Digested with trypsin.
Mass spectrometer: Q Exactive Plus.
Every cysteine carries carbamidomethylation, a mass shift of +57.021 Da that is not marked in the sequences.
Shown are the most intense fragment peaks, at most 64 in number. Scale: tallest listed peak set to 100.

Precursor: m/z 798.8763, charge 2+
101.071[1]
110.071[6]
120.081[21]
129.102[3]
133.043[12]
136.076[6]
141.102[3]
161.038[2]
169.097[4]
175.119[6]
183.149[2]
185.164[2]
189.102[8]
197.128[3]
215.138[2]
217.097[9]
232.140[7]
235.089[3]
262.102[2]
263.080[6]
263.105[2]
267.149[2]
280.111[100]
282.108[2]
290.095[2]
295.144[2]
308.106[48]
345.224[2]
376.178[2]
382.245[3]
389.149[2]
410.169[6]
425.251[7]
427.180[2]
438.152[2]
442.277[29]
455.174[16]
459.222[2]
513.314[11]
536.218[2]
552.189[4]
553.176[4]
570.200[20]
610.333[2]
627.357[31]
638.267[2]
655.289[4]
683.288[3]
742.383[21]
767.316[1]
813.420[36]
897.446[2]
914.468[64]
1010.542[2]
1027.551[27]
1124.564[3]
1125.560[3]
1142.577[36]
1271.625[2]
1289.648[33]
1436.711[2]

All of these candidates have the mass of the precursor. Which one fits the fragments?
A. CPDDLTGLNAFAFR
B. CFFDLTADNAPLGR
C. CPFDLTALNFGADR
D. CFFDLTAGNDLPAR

B, that is, CFFDLTADNAPLGR.

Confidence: very high
Labelled peaks: 120.081 (imm F) | 133.043 (a1) | 141.102 (int(AP-CO)) | 169.097 (int(AP)) | 175.119 (y1) | 197.128 (int(LT-H2O)) | 215.138 (int(LT)) | 232.140 (y2) | 267.149 (int(FF-CO)) | 280.111 (a2) | 290.095 (b2-H2O) | 295.144 (int(FF)) | 308.106 (b2) | 345.224 (y3) | 410.169 (int(FFD)) | 425.251 (y4-NH3) | 427.180 (a3) | 442.277 (y4) | 455.174 (b3) | 513.314 (y5) | 552.189 (b4-H2O) | 570.200 (b4) | 610.333 (y6-NH3) | 627.357 (y6) | 655.289 (a5) | 683.288 (b5) | 742.383 (y7) | 813.420 (y8) | 897.446 (y9-NH3) | 914.468 (y9) | 1027.551 (y10) | 1124.564 (y11-H2O) | 1125.560 (y11-NH3) | 1142.577 (y11) | 1271.625 (y12-H2O) | 1289.648 (y12) | 1436.711 (y13)